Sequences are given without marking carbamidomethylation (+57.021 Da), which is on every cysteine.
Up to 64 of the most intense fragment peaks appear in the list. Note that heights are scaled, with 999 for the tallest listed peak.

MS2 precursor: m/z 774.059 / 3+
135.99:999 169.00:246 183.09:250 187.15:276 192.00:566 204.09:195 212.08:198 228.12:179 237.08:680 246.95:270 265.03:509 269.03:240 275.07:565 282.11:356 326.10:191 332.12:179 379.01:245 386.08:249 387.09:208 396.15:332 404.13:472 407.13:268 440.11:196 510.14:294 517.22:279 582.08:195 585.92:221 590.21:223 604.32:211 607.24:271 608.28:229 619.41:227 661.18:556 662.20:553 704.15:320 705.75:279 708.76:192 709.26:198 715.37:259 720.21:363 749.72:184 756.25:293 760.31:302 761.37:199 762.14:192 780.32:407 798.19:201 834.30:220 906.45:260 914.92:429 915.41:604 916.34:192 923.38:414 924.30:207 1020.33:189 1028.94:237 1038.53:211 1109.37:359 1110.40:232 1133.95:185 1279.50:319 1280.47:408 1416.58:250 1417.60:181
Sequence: YTINPAIMHGIADYVGSIEAGK
Probability: 99%
Modifications: none; Theoretical neutral mass: 2319.1569 Da; Matched intensity: 44%; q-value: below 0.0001; Protein match: Urease subunit alpha (ureC, Q117Z3); Protein's organism: Trichodesmium erythraeum; Residues whose order the peaks leave open: Y1-T2, I3-N4, P5-M8, G10-I11, G21-K22
Marked peaks: 204.09 -> y2, 275.07 -> y3, 404.13 -> y4, 517.22 -> y5, 604.32 -> y6, 661.18 -> y7, 760.31 -> y8, 923.38 -> y9, 1038.53 -> y10, 1109.37 -> y11, 1279.50 -> y13, 1416.58 -> y14, 709.26 -> y14^2, 915.41 -> y18^2, 1028.94 -> y20^2, 265.03 -> b2, 386.08 -> y4-18, 756.25 -> b7-17, 237.08 -> a2, 135.99 -> immonium Y, 924.30 -> y9 iso1, 1110.40 -> y11 iso1, 1417.60 -> y14 iso1

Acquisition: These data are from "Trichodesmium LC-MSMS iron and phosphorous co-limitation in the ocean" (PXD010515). Sample origin: Trichodesmium erythraeum IMS101. Conditions of this sample: strain: IMS101. Digestion of the proteins employed trypsin. Mass spectrometer: Orbitrap Fusion. Low-resolution MS/MS; allow 0.5 m/z on fragment masses.